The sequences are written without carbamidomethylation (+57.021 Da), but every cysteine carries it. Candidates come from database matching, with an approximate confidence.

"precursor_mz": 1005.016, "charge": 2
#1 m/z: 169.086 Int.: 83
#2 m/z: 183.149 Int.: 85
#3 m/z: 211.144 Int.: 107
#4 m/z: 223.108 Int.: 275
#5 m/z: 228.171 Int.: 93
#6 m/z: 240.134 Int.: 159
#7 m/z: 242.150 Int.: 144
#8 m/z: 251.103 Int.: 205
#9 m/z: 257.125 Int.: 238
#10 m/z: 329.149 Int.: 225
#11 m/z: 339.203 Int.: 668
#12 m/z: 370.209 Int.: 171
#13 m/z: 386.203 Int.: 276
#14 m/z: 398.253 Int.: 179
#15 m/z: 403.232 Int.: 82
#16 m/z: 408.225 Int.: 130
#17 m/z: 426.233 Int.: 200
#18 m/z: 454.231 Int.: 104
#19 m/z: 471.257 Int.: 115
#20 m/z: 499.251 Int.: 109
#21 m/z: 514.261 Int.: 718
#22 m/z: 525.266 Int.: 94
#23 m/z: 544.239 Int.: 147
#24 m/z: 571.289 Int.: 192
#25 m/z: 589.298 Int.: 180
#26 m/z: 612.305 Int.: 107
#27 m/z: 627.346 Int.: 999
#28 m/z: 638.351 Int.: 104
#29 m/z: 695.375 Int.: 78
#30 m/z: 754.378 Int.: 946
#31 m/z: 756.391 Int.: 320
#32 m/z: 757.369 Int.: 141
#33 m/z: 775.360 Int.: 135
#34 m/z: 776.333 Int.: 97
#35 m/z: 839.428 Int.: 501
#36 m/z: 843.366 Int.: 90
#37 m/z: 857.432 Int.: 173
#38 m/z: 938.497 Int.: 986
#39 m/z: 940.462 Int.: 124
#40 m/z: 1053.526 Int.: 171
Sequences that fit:
- [Carbamyl]-TIQQLETVLGEPLQSYF [99%]
Mods: carbamylation on the N-terminus | Chemical formula: C91H141N21O30 | Calculated mass: 2008.0153 Da | Bond coverage: 9 of 16 | Protein: HEAT repeat-containing protein 1 (HEATR1, Q9H583) | Protein positions: 2128-2144
Fragment matches:
627.35  b5
938.50  b8-H2O
754.38  y6
514.26  b4
339.20  internal-PLQ
839.43  b7-H2O
756.39  b6
386.20  b3
223.11  internal-SY-CO
257.13  internal-QQ
329.15  y2
251.10  internal-SY
426.23  internal-PLQS
589.30  internal-PLQSY
857.43  b7
370.21  internal-IQQ
1053.53  y9
240.13  b2-H2O
544.24  y4
242.15  internal-IQ
499.25  internal-QQLE
211.14  internal-PL
183.15  internal-PL-CO

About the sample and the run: Source organism: Homo sapiens. Sample conditions: strain: U2OS; treatment: hydroxyurea; time: 24 h; extract: His10-SUMO-2 conjugate purification (denaturing). Fragmentation = HCD.